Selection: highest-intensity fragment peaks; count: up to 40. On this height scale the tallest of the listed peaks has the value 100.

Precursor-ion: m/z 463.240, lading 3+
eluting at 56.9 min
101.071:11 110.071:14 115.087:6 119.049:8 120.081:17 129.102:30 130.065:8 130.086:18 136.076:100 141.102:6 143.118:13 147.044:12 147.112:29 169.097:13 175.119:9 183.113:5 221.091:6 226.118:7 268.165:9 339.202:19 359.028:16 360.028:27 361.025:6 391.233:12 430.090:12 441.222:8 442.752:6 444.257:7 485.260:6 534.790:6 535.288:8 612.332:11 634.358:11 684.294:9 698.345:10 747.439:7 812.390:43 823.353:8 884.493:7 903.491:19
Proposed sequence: YGGPQHIVGSPFK selected as M+1
Conf.: moderate
Next best: YGGPQ[Deamidated]HIVGSPFK (very weak)
The 1 Da shift has two readings: isotope or deamidation.
Protein: Filamin-C (FLNC, Q14315); Organism: Homo sapiens; Neutral mass: 1386.698 Da (M+1 peak)
Peak identities for the first candidate:
136.08,imm Y
129.10,y1-H2O
147.11,y1
130.09,y1-NH3
120.08,imm F
110.07,imm H
391.23,y3
101.07,imm Q
634.36,y6
612.33,y12^2
535.29,y5
884.49,y8
226.12,internal PQ
747.44,y7
442.75,y8^2
221.09,b2

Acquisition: The sample was sourced from Homo sapiens. Recorded for this sample: material: saphenous vein tissue; clinical group: varicose vein; extract: 4 M guanidine hydrochloride extract. Digestion was done with trypsin. MS2 fragmentation method: HCD.